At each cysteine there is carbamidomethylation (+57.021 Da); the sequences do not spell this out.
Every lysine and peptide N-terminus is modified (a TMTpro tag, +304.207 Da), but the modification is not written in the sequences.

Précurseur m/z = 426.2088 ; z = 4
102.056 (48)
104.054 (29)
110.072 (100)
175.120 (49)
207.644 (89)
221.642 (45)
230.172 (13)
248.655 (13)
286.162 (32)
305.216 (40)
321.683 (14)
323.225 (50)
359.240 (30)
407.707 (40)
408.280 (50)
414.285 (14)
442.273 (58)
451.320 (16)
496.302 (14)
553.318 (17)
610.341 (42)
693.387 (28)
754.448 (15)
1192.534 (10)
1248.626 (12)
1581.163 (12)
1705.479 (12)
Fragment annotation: immonium E = 102.056, immonium M = 104.054, immonium H = 110.072, y1 = 175.120, b1²⁺ = 221.642, y4²⁺ = 248.655, b2²⁺ = 286.162, whole tag = 305.216, b3²⁺ = 321.683, y3 = 359.240, b5²⁺ = 407.707, a1 = 414.285, b1 = 442.273, y4 = 496.302, y5 = 553.318, y6 = 610.341
Top hit: HEAGDM(+15.99)MGGHAIR
Chance of being right: 60%
Lower-ranked matches: HEAGDMM(+15.99)GGHAIR - 40%
The fragments leave the site open.

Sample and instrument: The material is from Mus musculus. Proteins were digested with trypsin. What were the spectra measured on? Orbitrap Fusion Lumos.